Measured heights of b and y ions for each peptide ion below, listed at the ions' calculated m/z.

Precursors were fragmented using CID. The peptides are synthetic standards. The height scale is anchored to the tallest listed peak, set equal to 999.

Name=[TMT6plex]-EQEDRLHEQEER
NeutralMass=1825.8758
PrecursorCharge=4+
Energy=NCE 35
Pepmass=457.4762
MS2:
175.119|120 y1+
217.106|20 y3++
304.162|130 y2+
314.154|10 y7+++
345.656|30 y5++
359.213|70 b1+
379.867|180 b7+++
404.530|669 y9+++
414.186|30 y6++
422.881|230 b8+++
433.204|410 y3+
444.225|170 b5++
447.544|70 y10+++
465.567|130 b9+++
470.728|20 y7++
487.271|60 b2+
490.231|30 y11+++
500.767|140 b6++
508.581|140 b10+++
548.778|50 y8++
551.595|240 b11+++
561.263|180 y4+
569.296|999 b7++
606.292|50 y9++
616.314|250 b3+
633.817|150 b8++
670.813|20 y10++
690.305|70 y5+
697.847|50 b9++
731.341|50 b4+
762.368|20 b10++

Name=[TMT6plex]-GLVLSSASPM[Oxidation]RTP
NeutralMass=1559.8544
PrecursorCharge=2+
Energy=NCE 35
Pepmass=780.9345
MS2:
287.192|90 b1+
373.219|60 y3+
400.276|310 b2+
499.344|440 b3+
612.428|400 b4+
617.308|140 y5+
672.879|470 b11++
699.460|240 b5+
704.340|140 y6+
723.403|999 b12++
786.492|70 b6+
857.529|250 b7+
862.409|90 y8+
944.561|579 b8+
949.441|260 y9+
1062.525|270 y10+
1161.593|150 y11+
1188.650|30 b10+
1274.677|30 y12+

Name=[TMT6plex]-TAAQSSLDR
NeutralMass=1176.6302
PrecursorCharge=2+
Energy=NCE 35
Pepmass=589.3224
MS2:
175.119|230 y1+
245.635|20 y4++
289.151|20 y5++
290.146|30 y2+
331.218|150 b1+
353.180|10 y6++
402.255|150 b2+
403.230|100 y3+
473.292|200 b3+
490.262|120 y4+
577.294|210 y5+
601.351|160 b4+
688.383|130 b5+
705.353|80 y6+
775.415|140 b6+
776.390|190 y7+
847.427|230 y8+
888.499|90 b7+
1003.526|999 b8+

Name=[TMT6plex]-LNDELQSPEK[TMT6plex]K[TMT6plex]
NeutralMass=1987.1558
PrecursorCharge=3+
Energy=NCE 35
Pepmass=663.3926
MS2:
343.254|92 b1+
367.270|277 y2++
376.276|123 y1+
431.792|15 y3++
457.297|77 b2+
480.318|400 y4++
523.834|277 y5++
572.324|768 b3+
587.863|77 y6++
644.405|384 y7++
701.367|384 b4+
708.927|999 y8++
733.534|77 y2+
766.440|92 y9++
806.951|123 b10++
814.451|246 b5+
823.462|353 y10++
862.576|31 y3+
942.509|184 b6+
959.629|277 y4+
1029.541|138 b7+
1046.661|154 y5+
1174.720|15 y6+
1255.637|77 b9+

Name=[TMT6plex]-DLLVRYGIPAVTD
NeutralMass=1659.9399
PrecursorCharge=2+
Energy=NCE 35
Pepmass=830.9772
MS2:
334.161|10 y3+
345.197|200 b1+
458.281|120 b2+
495.303|10 b6++
502.251|210 y5+
523.813|120 b7++
571.365|140 b3+
580.355|240 b8++
615.335|40 y6+
664.400|859 b10++
670.434|90 b4+
672.356|20 y7+
713.935|999 b11++
989.598|20 b6+
991.521|70 y9+
1046.620|50 b7+
1090.589|60 y10+
1159.704|290 b8+
1203.673|40 y11+
1316.757|50 y12+
1327.794|40 b10+
1426.862|10 b11+

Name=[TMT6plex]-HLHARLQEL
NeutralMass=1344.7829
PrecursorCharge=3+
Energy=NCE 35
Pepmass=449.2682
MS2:
132.102|30 y1+
261.145|10 y2+
309.190|210 b3++
344.708|40 b4++
367.229|140 b1+
389.203|10 y3+
422.759|60 b5++
433.746|430 y7++
479.301|50 b6++
480.313|200 b2+
490.288|70 y8++
543.330|460 b7++
607.851|999 b8++
617.372|110 b3+
658.388|40 y5+
729.425|200 y6+
866.484|20 y7+